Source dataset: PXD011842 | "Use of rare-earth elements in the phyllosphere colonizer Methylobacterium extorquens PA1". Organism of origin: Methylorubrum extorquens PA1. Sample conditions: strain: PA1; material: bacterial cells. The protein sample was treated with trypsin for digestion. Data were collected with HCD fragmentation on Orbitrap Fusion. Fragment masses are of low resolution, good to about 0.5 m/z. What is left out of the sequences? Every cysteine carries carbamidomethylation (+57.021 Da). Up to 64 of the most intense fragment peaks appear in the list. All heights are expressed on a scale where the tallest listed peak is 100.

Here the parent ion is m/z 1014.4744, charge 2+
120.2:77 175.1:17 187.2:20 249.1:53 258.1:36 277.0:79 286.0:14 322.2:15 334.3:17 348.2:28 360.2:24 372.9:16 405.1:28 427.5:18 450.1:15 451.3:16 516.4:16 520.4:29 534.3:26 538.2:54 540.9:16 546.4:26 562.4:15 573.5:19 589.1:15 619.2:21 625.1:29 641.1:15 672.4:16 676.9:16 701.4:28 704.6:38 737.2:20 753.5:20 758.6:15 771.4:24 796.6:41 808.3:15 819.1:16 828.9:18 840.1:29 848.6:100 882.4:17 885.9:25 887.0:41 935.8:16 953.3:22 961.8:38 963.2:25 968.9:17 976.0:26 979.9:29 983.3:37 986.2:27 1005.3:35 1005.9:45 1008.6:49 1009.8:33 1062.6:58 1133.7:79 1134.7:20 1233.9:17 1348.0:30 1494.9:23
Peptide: FEAGEFDVATLFYSEFR
How sure: firm, 99%
Modified residues: none | Elemental formula: C96H130N20O29 | Monoisotopic mass: 2026.9313 Da | Share of listed intensity explained: 44% | Bond coverage: 15 of 16 | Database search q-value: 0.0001 | Source protein: ATP synthase gamma chain (atpG, A9W2R2) | Protein positions: 165-181 | Taxon: Methylorubrum extorquens | Measured neutral mass: 2026.934 Da | Residues the ladder does not order: F1-E2
Matched peaks:
120.2 77 ?
175.1 17 y1+
187.2 20 ?
249.1 53 a2+
258.1 36 ?
277.0 79 b2+
286.0 14 ?
322.2 15 y2+
334.3 17 ?
348.2 28 b3+
360.2 24 ?
372.9 16 ?
405.1 28 b4+
427.5 18 ?
450.1 15 ?
451.3 16 y3+
516.4 16 b5-H2O+
520.4 29 y4-H2O+
534.3 26 b5+
538.2 54 y4+
540.9 16 ?
546.4 26 ?
562.4 15 ?
573.5 19 ?
589.1 15 ?
619.2 21 ?
625.1 29 ?
641.1 15 ?
672.4 16 ?
676.9 16 ?
701.4 28 y5+
704.6 38 ?
737.2 20 ?
753.5 20 ?
758.6 15 ?
771.4 24 ?
796.6 41 b7+
808.3 15 ?
819.1 16 ?
828.9 18 ?
840.1 29 ?
848.6 100 y6+
882.4 17 ?
885.9 25 ?
887.0 41 ?
935.8 16 ?
953.3 22 ?
961.8 38 y7+
963.2 25 ?
968.9 17 ?
976.0 26 ?
979.9 29 ?
983.3 37 ?
986.2 27 ?
1005.3 35 ?
1005.9 45 parent-H2O++
1008.6 49 ?
1009.8 33 ?
1062.6 58 y8+
1133.7 79 y9+
1134.7 20 y9+ isotope
1233.9 17 ?
1348.0 30 y11+
1494.9 23 y12+